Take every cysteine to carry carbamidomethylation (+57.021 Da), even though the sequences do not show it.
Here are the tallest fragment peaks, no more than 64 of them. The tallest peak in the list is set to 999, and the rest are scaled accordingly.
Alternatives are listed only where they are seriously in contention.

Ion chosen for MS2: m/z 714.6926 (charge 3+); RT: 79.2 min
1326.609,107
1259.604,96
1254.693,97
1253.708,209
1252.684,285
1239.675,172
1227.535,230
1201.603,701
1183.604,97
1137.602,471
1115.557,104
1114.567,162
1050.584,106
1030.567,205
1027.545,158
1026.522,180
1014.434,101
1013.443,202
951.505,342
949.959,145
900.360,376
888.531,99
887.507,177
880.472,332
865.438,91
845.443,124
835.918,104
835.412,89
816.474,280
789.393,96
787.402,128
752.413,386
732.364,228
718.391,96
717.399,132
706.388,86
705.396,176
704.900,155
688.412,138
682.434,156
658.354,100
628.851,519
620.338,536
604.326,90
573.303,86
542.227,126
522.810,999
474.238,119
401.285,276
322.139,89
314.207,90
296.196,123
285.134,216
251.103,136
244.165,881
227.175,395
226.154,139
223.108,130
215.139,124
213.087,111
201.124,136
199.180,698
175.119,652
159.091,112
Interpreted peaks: 159.091 -> immonium W, 226.154 -> y2-H2O, 244.165 -> y2, 285.134 -> b2, 474.238 -> int VMKD, 542.227 -> b4, 717.399 -> y6, 816.474 -> y7, 900.360 -> b7, 949.959 -> b16++, 1013.443 -> b8, 1030.567 -> y9, 1227.535 -> b10, 1326.609 -> b11
Peptide call: HFEQWGDIVDVVVMKDPK
Match confidence: very high, 99%
Alternative assignments: none
Molecular formula: C98H148N24O28S | Error: -2.6 ppm | Bond coverage: 9 of 17 | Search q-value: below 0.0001 | From protein: RRM domain-containing protein (100123675, A0A7M7PZM6) | Position in protein: 36-53 | Protein's organism: Nasonia vitripennis | Observed mass: 2141.056 Da | Residues the ladder does not order: H1-F2, E3-Q4, W5-D7, V13-D16, P17-K18

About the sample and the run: The biological material was derived from Nasonia vitripennis. The digesting enzyme was trypsin. Mass spectrometer: Q Exactive HF.